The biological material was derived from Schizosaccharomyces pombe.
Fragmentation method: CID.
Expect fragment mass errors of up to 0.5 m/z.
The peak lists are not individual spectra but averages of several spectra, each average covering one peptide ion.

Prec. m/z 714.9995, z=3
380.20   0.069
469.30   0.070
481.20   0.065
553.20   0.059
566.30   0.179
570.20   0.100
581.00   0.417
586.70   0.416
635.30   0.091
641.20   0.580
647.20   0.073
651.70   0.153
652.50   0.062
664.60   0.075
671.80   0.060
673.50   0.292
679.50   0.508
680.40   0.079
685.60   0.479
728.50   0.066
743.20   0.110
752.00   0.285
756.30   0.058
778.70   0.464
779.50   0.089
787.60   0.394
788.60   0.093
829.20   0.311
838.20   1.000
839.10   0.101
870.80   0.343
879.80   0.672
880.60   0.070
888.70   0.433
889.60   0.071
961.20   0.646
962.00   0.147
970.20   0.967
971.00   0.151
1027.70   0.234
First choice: DIHINWTGHGGNISATTYDA (confident, 99%)
Elemental formula: C93H135N27O32
Theoretical neutral mass: 2141.9766 Da
Bond coverage: 9 of 19
Species: Schizosaccharomyces pombe
Fragment matches: b(10)++ = 566.30; y(5)+ = 570.20; y(6)+ = 641.20; b(18)+++ = 647.20; b(12)++ = 651.70; b(19)+++ = 685.60; y(7)+ = 728.50; b(14)-H2O++ or b(14)-NH3++ = 743.20; b(14)++ = 752.00; b(15)++ = 787.60; b(16)++ = 838.20; b(17)++ = 888.70; b(18)-H2O++ = 961.20; b(18)++ = 970.20; b(19)++ = 1027.70